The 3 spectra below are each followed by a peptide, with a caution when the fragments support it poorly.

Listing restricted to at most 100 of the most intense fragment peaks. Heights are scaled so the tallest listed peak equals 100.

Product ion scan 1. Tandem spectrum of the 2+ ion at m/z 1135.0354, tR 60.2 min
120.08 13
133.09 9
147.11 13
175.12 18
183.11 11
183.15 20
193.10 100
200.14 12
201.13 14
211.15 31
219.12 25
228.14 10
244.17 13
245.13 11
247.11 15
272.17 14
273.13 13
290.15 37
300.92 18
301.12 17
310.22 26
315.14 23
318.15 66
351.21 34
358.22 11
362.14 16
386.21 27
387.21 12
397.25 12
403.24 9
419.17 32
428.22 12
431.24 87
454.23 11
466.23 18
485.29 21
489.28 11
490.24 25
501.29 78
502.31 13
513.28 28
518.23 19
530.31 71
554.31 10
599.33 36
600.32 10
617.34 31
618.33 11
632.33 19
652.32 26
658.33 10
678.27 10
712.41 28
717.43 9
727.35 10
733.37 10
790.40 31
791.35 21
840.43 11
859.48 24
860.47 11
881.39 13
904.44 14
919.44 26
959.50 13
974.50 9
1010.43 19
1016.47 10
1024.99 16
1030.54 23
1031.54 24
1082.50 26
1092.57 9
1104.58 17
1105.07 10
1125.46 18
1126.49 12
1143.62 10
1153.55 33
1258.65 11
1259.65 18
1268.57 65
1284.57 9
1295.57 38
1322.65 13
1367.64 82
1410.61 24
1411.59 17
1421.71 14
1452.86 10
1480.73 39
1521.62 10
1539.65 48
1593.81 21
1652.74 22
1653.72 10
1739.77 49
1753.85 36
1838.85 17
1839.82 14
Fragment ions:
- 120.08: immonium F
- 147.11: y1
- 193.10: a1
- 290.15: a2
- 310.22: internal-PIV
- 318.15: b2
- 351.21: y3
- 397.25: internal-PIVS
- 403.24: a3
- 431.24: b3
- 466.23: y4
- 502.31: a4
- 530.31: b4
- 599.33: b5-H2O
- 617.34: b5
- 652.32: y5
- 712.41: b6-H2O
- 881.39: y7
- 974.50: b8
- 1010.43: y8
- 1016.47: y18-NH3²⁺
- 1024.99: y18²⁺
- 1125.46: y9
- 1295.57: y11
- 1410.61: y12
- 1521.62: y13-H2O
- 1539.65: y13
- 1652.74: y14
- 1739.77: y15
- 1838.85: y16
ID: (+57.02)-YPIVSIEDGLDENDWDGFK
Chance of being right: 0.75
Next best: anything else (0.25)
Measured neutral mass: 2268.056 Da

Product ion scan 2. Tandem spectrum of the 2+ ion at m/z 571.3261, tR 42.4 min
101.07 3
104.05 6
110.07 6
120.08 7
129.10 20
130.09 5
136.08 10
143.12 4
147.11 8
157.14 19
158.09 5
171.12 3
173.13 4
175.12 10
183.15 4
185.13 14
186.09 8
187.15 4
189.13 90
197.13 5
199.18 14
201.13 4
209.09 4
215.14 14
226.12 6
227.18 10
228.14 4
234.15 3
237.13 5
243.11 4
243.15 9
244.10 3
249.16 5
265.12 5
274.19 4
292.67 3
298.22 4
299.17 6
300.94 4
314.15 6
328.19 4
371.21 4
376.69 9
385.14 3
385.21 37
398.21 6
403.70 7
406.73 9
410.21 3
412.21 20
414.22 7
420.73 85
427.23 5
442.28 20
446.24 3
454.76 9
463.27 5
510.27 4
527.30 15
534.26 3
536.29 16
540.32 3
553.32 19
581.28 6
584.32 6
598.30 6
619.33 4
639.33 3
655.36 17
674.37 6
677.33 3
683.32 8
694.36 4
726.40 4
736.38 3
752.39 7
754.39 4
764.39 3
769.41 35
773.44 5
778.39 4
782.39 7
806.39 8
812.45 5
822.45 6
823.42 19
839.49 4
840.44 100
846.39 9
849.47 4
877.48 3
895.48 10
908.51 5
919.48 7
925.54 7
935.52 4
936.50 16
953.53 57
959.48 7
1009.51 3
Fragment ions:
- 157.14: internal-AI-CO
- 158.09: internal-AN-CO
- 171.12: y2-H2O
- 185.13: internal-AI
- 186.09: internal-AN
- 189.13: y2
- 199.18: internal-IL-CO
- 226.12: b2-NH3
- 227.18: internal-IL
- 228.14: internal-NL
- 243.11: internal-GAN
- 243.15: b2
- 292.67: b6²⁺
- 298.22: internal-AIL
- 299.17: internal-NAI
- 314.15: internal-GANA
- 328.19: b7²⁺
- 376.69: b8-NH3²⁺
- 385.21: b8²⁺
- 412.21: b9-NH3²⁺
- 414.22: b4
- 420.73: b9²⁺
- 510.27: b5-NH3
- 527.30: b5
- 584.32: b6
- 655.36: b7
- 769.41: b8
- 812.45: a9
- 823.42: b9-NH3
- 840.44: b9
- 925.54: a10
- 935.52: b10-H2O
- 936.50: b10-NH3
- 953.53: b10
ID: NKGNLGANAILG
Chance of being right: 0.99
Elemental formula: C48H84N16O16; Taxon: Brochothrix thermosphacta; Measured neutral mass: 1140.638 Da; Order not shown by the fragments: N1-K2, G3-N4, L11-G12

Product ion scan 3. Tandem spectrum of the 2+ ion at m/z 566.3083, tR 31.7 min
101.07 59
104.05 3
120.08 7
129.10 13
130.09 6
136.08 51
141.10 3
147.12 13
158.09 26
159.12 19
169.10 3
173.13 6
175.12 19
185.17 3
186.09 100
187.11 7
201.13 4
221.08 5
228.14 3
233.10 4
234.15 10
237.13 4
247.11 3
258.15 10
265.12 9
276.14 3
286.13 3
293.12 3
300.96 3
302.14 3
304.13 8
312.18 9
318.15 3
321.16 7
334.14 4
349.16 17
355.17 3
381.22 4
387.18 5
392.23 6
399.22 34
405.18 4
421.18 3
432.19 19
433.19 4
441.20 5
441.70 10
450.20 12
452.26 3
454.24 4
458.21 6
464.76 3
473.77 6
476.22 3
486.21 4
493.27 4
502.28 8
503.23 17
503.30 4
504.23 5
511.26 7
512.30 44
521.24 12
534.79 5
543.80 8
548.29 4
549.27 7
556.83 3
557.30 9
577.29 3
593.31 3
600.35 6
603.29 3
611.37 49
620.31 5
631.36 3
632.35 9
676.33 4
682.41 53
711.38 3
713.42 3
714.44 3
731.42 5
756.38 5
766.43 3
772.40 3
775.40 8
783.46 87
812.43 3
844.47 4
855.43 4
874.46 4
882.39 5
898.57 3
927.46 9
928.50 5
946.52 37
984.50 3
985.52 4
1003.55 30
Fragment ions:
- 101.07: a1
- 136.08: immonium Y
- 158.09: a2
- 173.13: internal-IS-CO
- 175.12: y1
- 186.09: b2
- 201.13: internal-IS
- 237.13: internal-YT-CO
- 247.11: internal-YT-H2O
- 265.12: internal-YT
- 312.18: y2
- 321.16: a3
- 349.16: b3
- 392.23: y7²⁺
- 399.22: y3
- 432.19: b4-H2O
- 450.20: b4
- 464.76: y8-H2O²⁺
- 473.77: y8²⁺
- 493.27: y9-H2O²⁺
- 502.28: y9²⁺
- 503.23: b5-H2O
- 512.30: y4
- 521.24: b5
- 557.30: precursor-H2O²⁺
- 611.37: y5
- 620.31: b6
- 682.41: y6
- 766.43: y7-NH3
- 783.46: y7
- 946.52: y8
- 1003.55: y9
ID: (+57.02)-AGYTAVISHR
Chance of being right: 0.90
Elemental formula: C49H78N16O15; Taxon: Brochothrix thermosphacta; Measured neutral mass: 1130.602 Da; Order not shown by the fragments: none

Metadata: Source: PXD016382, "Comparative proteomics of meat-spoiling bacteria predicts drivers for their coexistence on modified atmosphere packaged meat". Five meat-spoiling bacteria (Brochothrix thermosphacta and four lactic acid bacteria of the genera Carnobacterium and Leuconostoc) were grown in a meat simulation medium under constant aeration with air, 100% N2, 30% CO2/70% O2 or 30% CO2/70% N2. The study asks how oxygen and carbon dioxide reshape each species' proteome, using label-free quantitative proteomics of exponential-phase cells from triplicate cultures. Digestion enzyme: trypsin. How were the spectra acquired? On Q Exactive HF-X, using HCD.